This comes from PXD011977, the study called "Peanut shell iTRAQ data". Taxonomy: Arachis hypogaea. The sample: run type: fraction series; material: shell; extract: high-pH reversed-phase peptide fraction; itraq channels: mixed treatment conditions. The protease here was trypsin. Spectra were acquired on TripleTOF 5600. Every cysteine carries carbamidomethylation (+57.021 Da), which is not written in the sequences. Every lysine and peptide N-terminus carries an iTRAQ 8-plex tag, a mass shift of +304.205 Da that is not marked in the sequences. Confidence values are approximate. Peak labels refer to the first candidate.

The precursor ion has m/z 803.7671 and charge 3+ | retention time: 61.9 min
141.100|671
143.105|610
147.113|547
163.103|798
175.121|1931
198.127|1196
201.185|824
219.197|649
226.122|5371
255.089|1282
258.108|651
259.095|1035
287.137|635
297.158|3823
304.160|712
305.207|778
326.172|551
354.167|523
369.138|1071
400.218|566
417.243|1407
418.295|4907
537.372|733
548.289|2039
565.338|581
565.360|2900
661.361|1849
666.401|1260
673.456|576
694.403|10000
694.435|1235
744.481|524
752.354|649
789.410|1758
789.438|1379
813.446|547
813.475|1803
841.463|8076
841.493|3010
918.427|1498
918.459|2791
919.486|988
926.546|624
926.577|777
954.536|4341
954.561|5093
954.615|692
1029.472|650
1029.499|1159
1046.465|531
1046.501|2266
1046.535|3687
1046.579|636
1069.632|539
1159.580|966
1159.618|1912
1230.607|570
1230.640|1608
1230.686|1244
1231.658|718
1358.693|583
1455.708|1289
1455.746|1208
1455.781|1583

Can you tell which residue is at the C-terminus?
R, arginine.

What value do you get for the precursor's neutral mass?
By the relation M = (m/z − 1.00728) × 3, M is 2408.279 Da.

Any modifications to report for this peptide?
No, nothing to report.

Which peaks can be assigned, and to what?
{"175.12": "y1 +R", "304.16": "y2 +E", "417.24": "y3 +L", "548.29": "y4 +M", "661.36": "y5 +L", "789.44": "y6 +Q", "918.46": "y7 +E", "1046.54": "y8 +Q", "1159.62": "y9 +I", "1230.64": "y10 +A", "1358.69": "y11 +Q", "1455.75": "y12 +P", "418.30": "b1 +L", "565.36": "b2 +F", "694.40": "b3 +E", "841.46": "b4 +F", "954.56": "b5 +L", "287.14": "y2-NH3", "400.22": "y3-NH3", "1029.50": "y8-NH3", "537.37": "a2", "666.40": "a3", "813.48": "a4", "258.11": "internal-QE"}

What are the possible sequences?
1) LFEFLPQAIQEQLMLER | 99%

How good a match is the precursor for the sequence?
Theoretical m/z = 803.7766, thus error = -11.9 ppm.

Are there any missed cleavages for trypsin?
Count: 0.